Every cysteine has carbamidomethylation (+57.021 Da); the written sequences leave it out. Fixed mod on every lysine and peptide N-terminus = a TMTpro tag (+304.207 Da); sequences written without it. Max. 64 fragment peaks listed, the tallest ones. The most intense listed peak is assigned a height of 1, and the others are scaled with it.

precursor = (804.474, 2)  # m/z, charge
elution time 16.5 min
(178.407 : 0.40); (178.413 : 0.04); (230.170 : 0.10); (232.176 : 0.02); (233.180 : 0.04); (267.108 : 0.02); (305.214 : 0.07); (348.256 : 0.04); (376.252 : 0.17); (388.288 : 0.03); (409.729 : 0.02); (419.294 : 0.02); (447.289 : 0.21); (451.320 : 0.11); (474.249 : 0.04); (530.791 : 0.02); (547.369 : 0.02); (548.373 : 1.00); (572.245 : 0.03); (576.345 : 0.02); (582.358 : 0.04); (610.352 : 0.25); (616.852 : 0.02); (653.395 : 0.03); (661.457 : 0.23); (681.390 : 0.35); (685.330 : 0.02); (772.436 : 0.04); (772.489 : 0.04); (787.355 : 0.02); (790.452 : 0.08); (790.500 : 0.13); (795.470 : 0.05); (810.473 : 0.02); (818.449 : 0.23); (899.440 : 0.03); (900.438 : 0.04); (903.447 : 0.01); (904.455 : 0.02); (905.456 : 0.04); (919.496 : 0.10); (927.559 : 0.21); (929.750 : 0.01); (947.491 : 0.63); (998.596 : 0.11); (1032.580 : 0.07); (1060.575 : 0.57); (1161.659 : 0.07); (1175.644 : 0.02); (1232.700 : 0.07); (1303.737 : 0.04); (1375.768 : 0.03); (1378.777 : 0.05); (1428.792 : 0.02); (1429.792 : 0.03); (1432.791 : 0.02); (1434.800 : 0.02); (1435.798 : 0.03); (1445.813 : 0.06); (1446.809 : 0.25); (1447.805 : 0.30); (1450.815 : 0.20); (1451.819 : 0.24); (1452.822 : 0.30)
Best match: AAYAHELPK [99%]
Molecular formula: C62[13C]14H120N14[15N]4O19
Theoretical neutral mass: 1606.9328 Da
Bonds covered: 8 of 8
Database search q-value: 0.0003
Measured neutral mass: 1606.933 Da
Cleavage: one end was not made by the enzyme
Peak labels: [(451.320, "y_1"), (548.373, "y_2"), (661.457, "y_3"), (790.500, "y_4"), (927.559, "y_5"), (998.596, "y_6"), (1161.659, "y_7"), (1232.700, "y_8"), (616.852, "y_8++"), (376.252, "b_1"), (447.289, "b_2"), (610.352, "b_3"), (681.390, "b_4"), (818.449, "b_5"), (409.729, "b_5++"), (947.491, "b_6"), (474.249, "b_6++"), (1060.575, "b_7"), (530.791, "b_7++"), (772.489, "y_4-H2O"), (348.256, "a_1"), (419.294, "a_2"), (582.358, "a_3"), (653.395, "a_4"), (790.452, "a_5"), (919.496, "a_6"), (1032.580, "a_7"), (795.470, "prec-H2O++"), (267.108, "int. HE"), (305.214, "cleaved tag")]

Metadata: In terms of species, the sample is from Homo sapiens. Sample details: strain: HCT116; material: cell lysate; extract: soluble fraction after 48-58 °C heat gradient; multiplexed treatments: water control, O-acetyl-ADP-ribose, ADP-ribose, nicotinamide, NAD, AMP (1 mM each). Peptides were produced with trypsin as the protease. Setup: Orbitrap Fusion Lumos, HCD.